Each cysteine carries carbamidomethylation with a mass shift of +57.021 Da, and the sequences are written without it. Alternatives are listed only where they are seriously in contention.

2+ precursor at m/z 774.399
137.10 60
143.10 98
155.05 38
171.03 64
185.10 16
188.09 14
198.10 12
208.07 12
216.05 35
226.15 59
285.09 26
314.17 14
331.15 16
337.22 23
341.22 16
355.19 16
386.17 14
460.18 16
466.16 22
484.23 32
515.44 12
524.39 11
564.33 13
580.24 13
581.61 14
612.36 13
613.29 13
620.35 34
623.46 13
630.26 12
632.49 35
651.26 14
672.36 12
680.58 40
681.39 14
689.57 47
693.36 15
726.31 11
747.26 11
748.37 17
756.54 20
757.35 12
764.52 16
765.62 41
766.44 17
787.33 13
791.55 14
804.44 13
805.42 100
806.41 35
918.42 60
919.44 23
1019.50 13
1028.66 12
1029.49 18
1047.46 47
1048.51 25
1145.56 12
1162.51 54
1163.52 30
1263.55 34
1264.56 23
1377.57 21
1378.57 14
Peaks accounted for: 155.05 y1, 226.15 y2, 355.19 y3, 484.23 y4, 620.35 y5, 748.37 y6, 805.42 y7, 918.42 y8, 460.18 y8^2, 1047.46 y9, 524.39 y9^2, 1162.51 y10, 1263.55 y11, 632.49 y11^2, 1377.57 y12, 689.57 y12^2, 171.03 b2, 285.09 b3, 386.17 b4, 630.26 b6, 137.10 y1-H2O, 208.07 y2-H2O, 337.22 y3-H2O, 466.16 y4-H2O, 787.33 y7-H2O, 1029.49 y9-H2O, 726.31 b7-NH3, 143.10 a2, 765.62 parent-H2O^2, 806.41 y7 13C, 919.44 y8 13C, 1048.51 y9 13C, 1163.52 y10 13C, 1264.56 y11 13C, 1378.57 y12 13C
Sequence: GLNTDELGQK[Label:13C(6)15N(2)]EEAK[Label:13C(6)15N(2)]
How sure: confident
Calculated mass: 1546.7810 Da; Matched intensity: 73%; Backbone bonds with an ion: 12 of 13; Measured neutral mass: 1546.783 Da; Order taken from the database: G1-L2

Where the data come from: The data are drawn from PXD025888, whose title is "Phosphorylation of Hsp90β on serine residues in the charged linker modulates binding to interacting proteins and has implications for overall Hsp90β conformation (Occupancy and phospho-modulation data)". Organism: Homo sapiens. Instrument of acquisition: Orbitrap Fusion. MS2 resolution: low (0.5 m/z tolerance).